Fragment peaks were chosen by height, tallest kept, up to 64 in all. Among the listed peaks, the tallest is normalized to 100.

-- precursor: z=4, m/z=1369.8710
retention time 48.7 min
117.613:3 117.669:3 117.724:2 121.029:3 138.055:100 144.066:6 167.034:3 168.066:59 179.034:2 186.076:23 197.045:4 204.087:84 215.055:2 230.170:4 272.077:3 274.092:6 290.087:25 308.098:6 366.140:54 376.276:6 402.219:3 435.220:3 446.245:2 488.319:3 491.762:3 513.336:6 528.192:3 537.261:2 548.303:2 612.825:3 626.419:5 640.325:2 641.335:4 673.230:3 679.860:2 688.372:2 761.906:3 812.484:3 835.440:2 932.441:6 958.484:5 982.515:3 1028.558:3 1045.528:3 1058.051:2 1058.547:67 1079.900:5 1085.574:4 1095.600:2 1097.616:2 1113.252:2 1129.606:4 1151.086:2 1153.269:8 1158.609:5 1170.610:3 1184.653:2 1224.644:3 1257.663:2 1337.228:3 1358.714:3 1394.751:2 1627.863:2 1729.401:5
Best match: [TMT6plex]-GDTHTQILEGLQFN[Glycan:HexNAc4Hex5NeuAc1NeuGc1]LTQTSEADIHK[TMT6plex] isolated at M+1 - 90%
Mods: a TMT 6/10/11-plex tag on the N-terminus, an N-glycan of composition HexNAc4Hex5NeuAc1NeuGc1 on N14 and a TMT 6/10/11-plex tag on K25 | Elemental formula: C220[13C]8H366N42[15N]2O109 | Monoisotopic mass: 5474.4658 Da | Intensity explained: 76% | Backbone bonds with an ion: 18 of 24 | Precursor neutral mass: 5475.455 Da (M+1 peak) | Order taken from the database: G1-D2, T3-H4, T5-Q6, N14-L15, S19-E20, A21-D22
Assigned peaks: 138.06 -> HexNAc fragment, 144.07 -> HexNAc fragment, 168.07 -> HexNAc-2H2O, 186.08 -> HexNAc-H2O, 204.09 -> HexNAc, 230.17 -> tag ion, 274.09 -> NeuAc-H2O, 290.09 -> NeuGc-H2O, 308.10 -> NeuGc, 366.14 -> HexHexNAc, 376.28 -> y1, 402.22 -> b2, 435.22 -> b6^2+, 491.76 -> b7^2+, 513.34 -> y2, 528.19 -> Hex2HexNAc, 548.30 -> b8^2+, 612.83 -> b9^2+, 626.42 -> y3, 640.33 -> b4, 641.34 -> b10^2+, 679.86 -> y10^2+, 761.91 -> b12^2+, 812.48 -> y5, 835.44 -> b13^2+, 982.52 -> b7, 1028.56 -> y7, 1085.57 -> Y0^3+, 1095.60 -> b8, 1129.61 -> y8, 1153.27 -> Y1^3+, 1224.64 -> b9, 1257.66 -> y9, 1358.71 -> y10, 1394.75 -> b11, 1627.86 -> Y0^2+, 1729.40 -> Y1^2+

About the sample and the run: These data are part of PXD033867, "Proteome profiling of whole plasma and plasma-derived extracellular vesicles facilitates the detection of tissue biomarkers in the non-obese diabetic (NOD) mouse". The sample analysed here came from Mus musculus. Experimental condition: strain: NOD; fraction: HiRIEF fraction 02. Protein cleavage by trypsin. Instrument: Q Exactive HF, HCD.